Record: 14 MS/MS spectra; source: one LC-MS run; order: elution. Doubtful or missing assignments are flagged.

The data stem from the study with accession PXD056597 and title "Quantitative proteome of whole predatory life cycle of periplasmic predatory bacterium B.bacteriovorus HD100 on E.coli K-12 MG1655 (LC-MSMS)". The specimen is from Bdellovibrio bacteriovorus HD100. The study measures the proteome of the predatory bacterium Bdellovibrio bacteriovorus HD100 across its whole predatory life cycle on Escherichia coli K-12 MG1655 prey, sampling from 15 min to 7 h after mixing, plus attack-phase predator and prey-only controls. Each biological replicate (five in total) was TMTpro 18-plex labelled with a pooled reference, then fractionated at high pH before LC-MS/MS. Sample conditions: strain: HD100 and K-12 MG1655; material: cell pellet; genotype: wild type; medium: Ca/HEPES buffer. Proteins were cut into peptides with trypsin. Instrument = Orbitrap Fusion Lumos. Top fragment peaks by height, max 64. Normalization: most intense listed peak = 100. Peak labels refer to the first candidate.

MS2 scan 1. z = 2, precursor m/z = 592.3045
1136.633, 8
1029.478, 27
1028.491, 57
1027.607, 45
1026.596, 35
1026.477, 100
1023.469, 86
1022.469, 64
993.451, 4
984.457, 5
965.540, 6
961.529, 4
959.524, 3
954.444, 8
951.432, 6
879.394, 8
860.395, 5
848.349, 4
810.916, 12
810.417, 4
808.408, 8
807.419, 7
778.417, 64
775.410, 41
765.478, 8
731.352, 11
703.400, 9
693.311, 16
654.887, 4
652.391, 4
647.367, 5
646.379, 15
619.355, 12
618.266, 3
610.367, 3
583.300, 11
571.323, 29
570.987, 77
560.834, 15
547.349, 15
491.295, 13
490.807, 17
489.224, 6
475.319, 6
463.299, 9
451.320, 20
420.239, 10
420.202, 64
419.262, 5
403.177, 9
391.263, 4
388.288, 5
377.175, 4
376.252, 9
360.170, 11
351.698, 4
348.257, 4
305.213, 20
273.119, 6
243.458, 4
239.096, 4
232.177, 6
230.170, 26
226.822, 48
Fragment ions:
* 377.175 = y3
* 693.311 = y7
* 491.295 = b1
* 619.355 = b3
* 807.419 = b5
* 273.119 = y2-NH3
* 463.299 = a1
* 583.300 = precursor-H2O²⁺
* 305.213 = cleaved tag
First choice: (+304.21)-WGATSSDR
Confidence: good, 85%
Mods: a TMTpro tag on the N-terminus
Precursor error: -0.8 ppm
Matched intensity: 8%
Organism: Bdellovibrio bacteriovorus
Neutral mass: 1182.594 Da

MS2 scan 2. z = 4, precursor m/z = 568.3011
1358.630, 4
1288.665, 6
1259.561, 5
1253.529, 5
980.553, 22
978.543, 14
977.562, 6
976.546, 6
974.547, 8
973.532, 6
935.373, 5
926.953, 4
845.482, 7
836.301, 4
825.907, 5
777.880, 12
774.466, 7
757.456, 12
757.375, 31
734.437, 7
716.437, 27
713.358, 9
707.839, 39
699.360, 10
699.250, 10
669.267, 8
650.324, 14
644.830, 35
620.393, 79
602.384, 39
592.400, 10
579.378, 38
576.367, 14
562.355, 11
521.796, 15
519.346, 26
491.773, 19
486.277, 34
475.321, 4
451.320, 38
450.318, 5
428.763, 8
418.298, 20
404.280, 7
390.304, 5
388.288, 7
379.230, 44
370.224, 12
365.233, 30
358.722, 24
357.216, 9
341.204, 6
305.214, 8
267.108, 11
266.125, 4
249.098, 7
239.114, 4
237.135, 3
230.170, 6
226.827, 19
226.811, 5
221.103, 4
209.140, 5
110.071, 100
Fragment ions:
* 451.320 = y1
* 579.378 = y2
* 716.437 = y3
* 358.722 = y3²⁺
* 845.482 = y4
* 491.773 = y5²⁺
* 650.324 = y8²⁺
* 707.839 = y9²⁺
* 757.375 = y10²⁺
* 825.907 = y11²⁺
* 926.953 = y13²⁺
* 418.298 = b1
* 519.346 = b2
* 620.393 = b3
* 757.456 = b4
* 379.230 = b4²⁺
* 428.763 = b5²⁺
* 486.277 = b6²⁺
* 521.796 = b7²⁺
* 644.830 = b9²⁺
* 713.358 = b10²⁺
* 777.880 = b11²⁺
* 562.355 = y2-NH3
* 602.384 = b3-H2O
* 370.224 = b4-H2O²⁺
* 390.304 = a1
* 592.400 = a3
* 209.140 = int(HV-CO)
* 221.103 = int(TH-H2O)
* 237.135 = int(HV)
* 239.114 = int(TH)
* 249.098 = int(HE-H2O)
* 266.125 = int(HQ)
* 267.108 = int(HE)
* 110.071 = Imm-H
* 305.214 = cleaved tag
First choice: (+304.21)-LTTHVDAMDHEHQK(+304.21)
Confidence: firm, 99%
Mods: a TMTpro tag on the N-terminus and a TMTpro tag on K14
Precursor error: -0.8 ppm
Matched intensity: 76%
Organism: Bdellovibrio bacteriovorus
Neutral mass: 2269.175 Da

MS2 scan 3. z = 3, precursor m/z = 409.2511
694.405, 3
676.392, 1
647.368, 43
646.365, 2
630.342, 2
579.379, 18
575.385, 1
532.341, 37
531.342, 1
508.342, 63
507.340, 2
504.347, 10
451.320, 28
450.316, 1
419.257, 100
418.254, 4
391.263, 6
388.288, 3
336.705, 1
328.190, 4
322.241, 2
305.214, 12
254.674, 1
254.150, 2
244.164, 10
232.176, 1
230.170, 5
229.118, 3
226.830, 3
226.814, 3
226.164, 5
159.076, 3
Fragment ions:
* 451.320 = y1
* 226.164 = y1²⁺
* 508.342 = y2
* 254.674 = y2²⁺
* 579.379 = y3
* 647.368 = b4
* 676.392 = y5-NH3
* 305.214 = cleaved tag
First choice: (+304.21)-VEGGAGK(+304.21)
Confidence: fair, 70%
Neutral mass: 1224.731 Da

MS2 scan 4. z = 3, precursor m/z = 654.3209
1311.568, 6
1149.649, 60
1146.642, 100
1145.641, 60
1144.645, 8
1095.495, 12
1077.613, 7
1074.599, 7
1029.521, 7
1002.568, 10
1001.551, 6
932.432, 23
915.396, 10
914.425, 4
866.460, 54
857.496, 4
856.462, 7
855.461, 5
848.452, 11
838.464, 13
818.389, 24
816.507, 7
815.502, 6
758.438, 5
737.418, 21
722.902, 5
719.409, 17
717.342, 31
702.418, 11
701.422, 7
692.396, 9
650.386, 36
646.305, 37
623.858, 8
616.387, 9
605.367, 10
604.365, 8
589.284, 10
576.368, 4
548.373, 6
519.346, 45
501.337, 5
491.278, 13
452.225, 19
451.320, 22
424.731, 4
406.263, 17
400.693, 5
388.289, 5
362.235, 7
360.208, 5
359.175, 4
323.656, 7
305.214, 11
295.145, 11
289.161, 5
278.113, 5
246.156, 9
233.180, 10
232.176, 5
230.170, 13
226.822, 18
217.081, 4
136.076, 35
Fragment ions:
* 289.161 = y2
* 452.225 = y3
* 589.284 = y4
* 295.145 = y4²⁺
* 646.305 = y5
* 323.656 = y5²⁺
* 717.342 = y6
* 359.175 = y6²⁺
* 818.389 = y7
* 932.432 = y8
* 1095.495 = y9
* 1311.568 = y11
* 406.263 = b1
* 519.346 = b2
* 650.386 = b3
* 737.418 = b4
* 866.460 = b5
* 1029.521 = b6
* 400.693 = y7-H2O²⁺
* 914.425 = y8-H2O
* 501.337 = b2-H2O
* 719.409 = b4-H2O
* 848.452 = b5-H2O
* 838.464 = a5
* 217.081 = int(SE)
* 278.113 = int(YN)
* 136.076 = Imm-Y
* 305.214 = cleaved tag
First choice: (+304.21)-TLMSEYNTAGHYNR
Confidence: firm, 99%
Mods: a TMTpro tag on the N-terminus
Precursor error: -1.3 ppm
Matched intensity: 49%
Organism: Bdellovibrio bacteriovorus
Neutral mass: 1959.941 Da

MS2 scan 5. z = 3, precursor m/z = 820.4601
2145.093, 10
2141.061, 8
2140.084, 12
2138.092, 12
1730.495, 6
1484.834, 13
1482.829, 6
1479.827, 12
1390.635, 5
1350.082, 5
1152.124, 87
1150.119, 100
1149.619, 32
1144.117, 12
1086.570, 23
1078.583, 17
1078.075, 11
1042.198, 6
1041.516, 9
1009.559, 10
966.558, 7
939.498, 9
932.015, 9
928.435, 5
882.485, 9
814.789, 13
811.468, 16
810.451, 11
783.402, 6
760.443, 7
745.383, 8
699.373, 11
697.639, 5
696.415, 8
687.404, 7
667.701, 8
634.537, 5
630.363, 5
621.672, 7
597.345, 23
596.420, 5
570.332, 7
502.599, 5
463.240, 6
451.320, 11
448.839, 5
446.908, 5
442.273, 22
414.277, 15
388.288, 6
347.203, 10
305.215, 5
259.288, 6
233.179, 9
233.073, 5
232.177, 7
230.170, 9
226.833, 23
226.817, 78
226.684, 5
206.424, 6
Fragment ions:
* 347.203 = y3
* 597.345 = y5
* 696.415 = y6
* 810.451 = y7
* 939.498 = y8
* 1086.570 = y9
* 1009.559 = y14²⁺
* 442.273 = b1
* 570.332 = b2
* 699.373 = b3
* 687.404 = b6²⁺
* 882.485 = b9²⁺
* 932.015 = b10²⁺
* 414.277 = a1
* 814.789 = precursor-NH3³⁺
* 305.215 = cleaved tag
First choice: (+304.21)-HQEELK(+304.21)FENVHLATR
Confidence: firm, 99%
Mods: a TMTpro tag on the N-terminus and a TMTpro tag on K6
Precursor error: +0.3 ppm
Matched intensity: 23%
Organism: Bdellovibrio bacteriovorus
Neutral mass: 2458.358 Da

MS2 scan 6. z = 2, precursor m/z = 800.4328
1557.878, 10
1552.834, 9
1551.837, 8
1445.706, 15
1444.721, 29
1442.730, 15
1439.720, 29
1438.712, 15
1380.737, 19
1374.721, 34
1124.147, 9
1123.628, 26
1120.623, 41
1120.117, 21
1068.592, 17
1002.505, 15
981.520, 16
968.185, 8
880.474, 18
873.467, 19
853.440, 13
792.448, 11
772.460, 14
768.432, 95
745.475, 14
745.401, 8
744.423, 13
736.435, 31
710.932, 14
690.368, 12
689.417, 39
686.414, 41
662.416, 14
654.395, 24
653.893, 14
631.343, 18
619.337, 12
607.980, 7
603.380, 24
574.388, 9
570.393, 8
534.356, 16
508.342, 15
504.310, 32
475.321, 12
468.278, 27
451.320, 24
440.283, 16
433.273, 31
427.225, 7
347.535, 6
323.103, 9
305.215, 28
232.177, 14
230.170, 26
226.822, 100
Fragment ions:
* 451.320 = y1
* 468.278 = b1
* 631.343 = b2
* 744.423 = b3
* 873.467 = b4
* 1002.505 = b5
* 534.356 = y2-CH4SO
* 1068.592 = y6-CH4SO
* 440.283 = a1
* 768.432 = precursor-CH4SO²⁺
* 305.215 = cleaved tag
First choice: (+304.21)-YYLEEM(+15.99)K(+304.21)
Confidence: good, 90%
Mods: a TMTpro tag on the N-terminus, oxidation on M6 and a TMTpro tag on K7
Precursor error: -0.0 ppm
Matched intensity: 25%
Organism: Bdellovibrio bacteriovorus
Neutral mass: 1598.851 Da
Probably co-isolated: (+304.21)-GLVDGK(+304.21)EITGGEEGK(+304.21) (3+, m/z 801.13): b2 475.321, y2 508.342, b3 574.388, b4 689.417, y6 880.474, y7 981.520

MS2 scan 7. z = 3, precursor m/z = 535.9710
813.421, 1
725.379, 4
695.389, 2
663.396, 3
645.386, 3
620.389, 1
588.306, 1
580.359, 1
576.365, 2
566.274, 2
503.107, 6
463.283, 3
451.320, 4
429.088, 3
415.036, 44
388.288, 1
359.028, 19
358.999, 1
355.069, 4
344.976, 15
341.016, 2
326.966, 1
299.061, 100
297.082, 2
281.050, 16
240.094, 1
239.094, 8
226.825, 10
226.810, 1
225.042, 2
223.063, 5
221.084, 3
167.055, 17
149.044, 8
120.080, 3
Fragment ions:
* 451.320 = y1
* 580.359 = y2
* 695.389 = y3
* 463.283 = b2
* 576.365 = b3
* 663.396 = b4
* 645.386 = b4-H2O
* 120.080 = Imm-F
First choice: (+304.21)-SAISFTDEK(+304.21)
Confidence: good, 90%
Mods: a TMTpro tag on the N-terminus and a TMTpro tag on K9
Precursor error: +0.3 ppm
Matched intensity: 7%
Organism: Bdellovibrio bacteriovorus
Neutral mass: 1604.891 Da

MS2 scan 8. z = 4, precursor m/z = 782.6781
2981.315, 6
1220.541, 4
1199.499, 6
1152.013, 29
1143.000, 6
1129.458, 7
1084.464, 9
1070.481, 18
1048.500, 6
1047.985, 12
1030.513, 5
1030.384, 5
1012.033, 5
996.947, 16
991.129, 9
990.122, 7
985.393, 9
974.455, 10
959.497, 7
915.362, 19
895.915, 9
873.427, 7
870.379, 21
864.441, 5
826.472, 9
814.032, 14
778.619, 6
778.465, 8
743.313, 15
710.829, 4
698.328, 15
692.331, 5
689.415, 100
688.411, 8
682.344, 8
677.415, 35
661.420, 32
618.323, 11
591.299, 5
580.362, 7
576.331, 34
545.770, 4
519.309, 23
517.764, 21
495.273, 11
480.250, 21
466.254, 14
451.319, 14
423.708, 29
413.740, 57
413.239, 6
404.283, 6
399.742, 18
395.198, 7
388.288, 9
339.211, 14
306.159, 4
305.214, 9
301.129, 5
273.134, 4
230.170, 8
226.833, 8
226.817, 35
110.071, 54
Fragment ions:
* 451.319 = y1
* 580.362 = y2
* 677.415 = y3
* 339.211 = y3²⁺
* 778.465 = y4
* 395.198 = b4²⁺
* 423.708 = b5²⁺
* 959.497 = b6
* 480.250 = b6²⁺
* 545.770 = b7²⁺
* 710.829 = b10²⁺
* 618.323 = b11³⁺
* 1012.033 = b13²⁺
* 495.273 = y6-NH3²⁺
* 110.071 = Imm-H
* 305.214 = cleaved tag
First choice: (+304.21)-HSMEGIMTNDK(+304.21)VAVEVTPEK(+304.21)
Confidence: firm, 99%
Mods: a TMTpro tag on the N-terminus, a TMTpro tag on K11 and a TMTpro tag on K20
Precursor error: -1.3 ppm
Matched intensity: 26%
Organism: Bdellovibrio bacteriovorus
Neutral mass: 3126.683 Da

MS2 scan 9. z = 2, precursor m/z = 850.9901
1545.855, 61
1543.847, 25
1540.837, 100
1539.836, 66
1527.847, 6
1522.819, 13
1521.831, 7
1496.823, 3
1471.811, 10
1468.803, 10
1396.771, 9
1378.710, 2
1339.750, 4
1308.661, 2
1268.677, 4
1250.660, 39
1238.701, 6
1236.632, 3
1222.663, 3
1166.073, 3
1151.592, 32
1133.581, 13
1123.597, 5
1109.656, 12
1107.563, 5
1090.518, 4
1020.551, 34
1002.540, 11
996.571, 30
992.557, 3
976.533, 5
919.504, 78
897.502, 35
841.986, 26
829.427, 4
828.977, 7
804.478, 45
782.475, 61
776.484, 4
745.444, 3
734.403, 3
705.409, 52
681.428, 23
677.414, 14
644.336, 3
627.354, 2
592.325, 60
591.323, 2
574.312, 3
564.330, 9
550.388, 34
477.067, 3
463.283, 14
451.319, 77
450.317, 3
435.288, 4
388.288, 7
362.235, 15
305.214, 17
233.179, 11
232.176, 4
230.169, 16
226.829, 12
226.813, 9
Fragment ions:
* 451.319 = y1
* 550.388 = y2
* 681.428 = y3
* 782.475 = y4
* 897.502 = y5
* 996.571 = y6
* 1109.656 = y7
* 1238.701 = y8
* 1339.750 = y9
* 362.235 = b1
* 463.283 = b2
* 592.325 = b3
* 705.409 = b4
* 804.478 = b5
* 919.504 = b6
* 1020.551 = b7
* 1151.592 = b8
* 1250.660 = b9
* 574.312 = b3-H2O
* 1002.540 = b7-H2O
* 1133.581 = b8-H2O
* 435.288 = a2
* 564.330 = a3
* 677.414 = a4
* 776.484 = a5
* 992.557 = a7
* 1123.597 = a8
* 1222.663 = a9
* 841.986 = precursor-H2O²⁺
* 305.214 = cleaved tag
First choice: (+304.21)-GTEIVDTMVK(+304.21)
Confidence: firm, 99%
Mods: a TMTpro tag on the N-terminus and a TMTpro tag on K10
Precursor error: -1.1 ppm
Matched intensity: 64%
Organism: Bdellovibrio bacteriovorus
Neutral mass: 1699.966 Da

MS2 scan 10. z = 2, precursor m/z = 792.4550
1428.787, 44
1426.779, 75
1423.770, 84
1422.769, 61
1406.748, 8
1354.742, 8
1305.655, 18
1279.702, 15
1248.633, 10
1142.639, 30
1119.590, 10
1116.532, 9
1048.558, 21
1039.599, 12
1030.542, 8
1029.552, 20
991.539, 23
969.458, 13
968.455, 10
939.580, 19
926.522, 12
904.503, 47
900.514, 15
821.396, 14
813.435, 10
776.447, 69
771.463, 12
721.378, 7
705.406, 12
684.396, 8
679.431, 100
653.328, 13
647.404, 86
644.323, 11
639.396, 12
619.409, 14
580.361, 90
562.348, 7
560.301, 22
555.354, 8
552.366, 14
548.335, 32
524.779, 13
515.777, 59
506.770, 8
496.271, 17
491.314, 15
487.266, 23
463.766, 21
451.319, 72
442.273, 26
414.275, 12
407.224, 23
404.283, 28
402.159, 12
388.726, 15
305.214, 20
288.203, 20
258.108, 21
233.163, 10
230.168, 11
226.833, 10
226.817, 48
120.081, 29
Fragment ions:
* 288.203 = y2
* 771.463 = y6
* 900.514 = y7
* 1029.552 = y8
* 1142.639 = y9
* 442.273 = b1
* 555.354 = b2
* 684.396 = b3
* 813.435 = b4
* 926.522 = b5
* 463.766 = b5²⁺
* 1039.599 = b6
* 705.406 = b9²⁺
* 506.770 = y8-NH3²⁺
* 1279.702 = b8-NH3
* 414.275 = a1
* 305.214 = cleaved tag
First choice: (+304.21)-HIEELIQELR
Confidence: good, 90%
Mods: a TMTpro tag on the N-terminus
Precursor error: -3.1 ppm
Matched intensity: 16%
Organism: Bdellovibrio bacteriovorus
Neutral mass: 1582.895 Da
Probably co-isolated: (+304.21)-VSGVEQSGAEGMFIVEK(+304.21) (3+, m/z 792.43): y1 451.319, b2 491.314, b3 548.335, y2 580.361, b4 647.404, y3 679.431, b5 776.447, b6 904.503, y5 939.580, b7 991.539, b8 1048.558, b9 1119.590, b10 1248.633, b11 1305.655

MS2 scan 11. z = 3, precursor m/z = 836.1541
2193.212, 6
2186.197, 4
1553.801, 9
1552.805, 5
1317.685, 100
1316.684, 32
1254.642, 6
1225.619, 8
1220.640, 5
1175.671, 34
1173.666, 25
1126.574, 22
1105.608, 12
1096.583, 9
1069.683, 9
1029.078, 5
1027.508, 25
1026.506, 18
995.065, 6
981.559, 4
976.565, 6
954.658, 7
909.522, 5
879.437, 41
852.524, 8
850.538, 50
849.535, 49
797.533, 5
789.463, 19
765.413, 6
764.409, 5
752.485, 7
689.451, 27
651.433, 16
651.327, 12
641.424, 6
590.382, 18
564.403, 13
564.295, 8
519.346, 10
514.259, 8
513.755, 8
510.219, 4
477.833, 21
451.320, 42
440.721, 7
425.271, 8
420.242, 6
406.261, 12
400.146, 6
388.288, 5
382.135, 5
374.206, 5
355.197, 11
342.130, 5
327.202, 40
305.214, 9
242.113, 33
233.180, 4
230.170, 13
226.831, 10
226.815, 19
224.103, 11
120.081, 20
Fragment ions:
* 451.320 = y1
* 954.658 = y3
* 477.833 = y3²⁺
* 1069.683 = y4
* 641.424 = y6²⁺
* 406.261 = b1
* 519.346 = b2
* 590.382 = b3
* 689.451 = b4
* 981.559 = b6
* 1096.583 = b7
* 1225.619 = b8
* 1552.805 = b11
* 305.214 = cleaved tag
* 1553.801 = b11 iso1
First choice: (+304.21)-TLAVYEDEVLDAK(+304.21)K(+304.21)
Confidence: firm, 99%
Mods: a TMTpro tag on the N-terminus, a TMTpro tag on K13 and a TMTpro tag on K14
Precursor error: -4.3 ppm
Matched intensity: 20%
Organism: Bdellovibrio bacteriovorus
Neutral mass: 2505.440 Da
Probably co-isolated: (+304.21)-DGSSIDFVQSDSLPTSLK(+304.21) (3+, m/z 835.45): b3 564.295, y2 564.403, b4 651.327, y3 651.433, y4 752.485, b5 764.409, y5 849.535, b6 879.437, b7 1026.506

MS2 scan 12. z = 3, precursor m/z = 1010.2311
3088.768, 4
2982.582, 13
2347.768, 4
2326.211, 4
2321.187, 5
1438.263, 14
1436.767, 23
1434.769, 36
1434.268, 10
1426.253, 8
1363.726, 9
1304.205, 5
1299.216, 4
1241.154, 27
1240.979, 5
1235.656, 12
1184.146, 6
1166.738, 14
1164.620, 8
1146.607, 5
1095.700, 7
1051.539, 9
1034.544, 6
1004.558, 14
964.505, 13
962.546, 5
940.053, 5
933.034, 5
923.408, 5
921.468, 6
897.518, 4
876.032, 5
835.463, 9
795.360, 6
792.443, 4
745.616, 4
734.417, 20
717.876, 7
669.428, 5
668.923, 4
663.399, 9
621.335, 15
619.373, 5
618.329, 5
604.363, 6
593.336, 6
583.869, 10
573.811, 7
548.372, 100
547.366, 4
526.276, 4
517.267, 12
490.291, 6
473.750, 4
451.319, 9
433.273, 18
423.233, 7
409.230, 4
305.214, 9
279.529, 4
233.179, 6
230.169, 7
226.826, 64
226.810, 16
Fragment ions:
* 451.319 = y1
* 548.372 = y2
* 663.399 = y3
* 1095.700 = y4
* 1166.738 = y5
* 583.869 = y5²⁺
* 668.923 = y7²⁺
* 897.518 = y11²⁺
* 933.034 = y12²⁺
* 433.273 = b1
* 490.291 = b2
* 621.335 = b3
* 734.417 = b4
* 835.463 = b5
* 964.505 = b6
* 1051.539 = b7
* 1164.620 = b8
* 1235.656 = b9
* 1363.726 = b10
* 1434.769 = b11
* 1241.154 = b18²⁺
* 1146.607 = b8-H2O
* 593.336 = a3
* 1004.558 = precursor-NH3³⁺
* 619.373 = int(AK(+304.21)D)
* 305.214 = cleaved tag
* 669.428 = y7²⁺ iso1
First choice: (+304.21)-QGMITESLAQAEEAVAK(+304.21)DPK(+304.21)
Confidence: firm, 99%
Mods: a TMTpro tag on the N-terminus, a TMTpro tag on K17 and a TMTpro tag on K20
Precursor error: -0.6 ppm
Matched intensity: 56%
Organism: Bdellovibrio bacteriovorus
Neutral mass: 3027.671 Da

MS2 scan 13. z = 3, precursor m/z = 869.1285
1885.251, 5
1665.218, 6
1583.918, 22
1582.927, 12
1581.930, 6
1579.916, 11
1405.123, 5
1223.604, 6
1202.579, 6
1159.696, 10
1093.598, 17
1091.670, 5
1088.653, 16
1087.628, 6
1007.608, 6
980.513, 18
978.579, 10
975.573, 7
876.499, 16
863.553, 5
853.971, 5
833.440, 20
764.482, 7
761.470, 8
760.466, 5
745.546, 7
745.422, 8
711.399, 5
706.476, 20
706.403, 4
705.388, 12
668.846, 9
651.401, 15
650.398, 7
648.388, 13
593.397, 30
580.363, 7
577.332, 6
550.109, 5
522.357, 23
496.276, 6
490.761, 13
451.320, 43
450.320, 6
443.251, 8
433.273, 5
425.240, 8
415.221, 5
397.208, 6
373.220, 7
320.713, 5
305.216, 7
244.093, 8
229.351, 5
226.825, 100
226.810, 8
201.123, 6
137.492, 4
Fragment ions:
* 451.320 = y1
* 522.357 = y2
* 593.397 = y3
* 706.476 = y4
* 1007.608 = y7
* 433.273 = b1
* 577.332 = b3
* 705.388 = b4
* 833.440 = b5
* 980.513 = b6
* 1093.598 = b7
* 415.221 = int(SDVL)
* 305.216 = cleaved tag
First choice: (+304.21)-QGSQQFLNEDFSDVLAAK(+304.21)
Confidence: firm, 99%
Mods: a TMTpro tag on the N-terminus and a TMTpro tag on K18
Precursor error: -1.7 ppm
Matched intensity: 32%
Organism: Bdellovibrio bacteriovorus
Neutral mass: 2604.364 Da

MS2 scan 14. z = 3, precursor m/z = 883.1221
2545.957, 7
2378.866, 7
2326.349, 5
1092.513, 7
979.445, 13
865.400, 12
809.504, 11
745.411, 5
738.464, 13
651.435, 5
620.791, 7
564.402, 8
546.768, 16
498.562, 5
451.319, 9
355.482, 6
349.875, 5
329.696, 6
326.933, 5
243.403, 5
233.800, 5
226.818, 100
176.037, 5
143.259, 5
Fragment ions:
* 451.319 = y1
* 564.402 = y2
* 651.435 = y3
* 738.464 = y4
* 809.504 = y5
* 865.400 = b6
* 979.445 = b7
First choice: (+304.21)-DGAGMENLM(+15.99)AQVSDVASSLK(+304.21)
Confidence: good, 90%
Mods: a TMTpro tag on the N-terminus, oxidation on M9 and a TMTpro tag on K20
Precursor error: -1.7 ppm
Matched intensity: 26%
Organism: Bdellovibrio bacteriovorus
Neutral mass: 2646.344 Da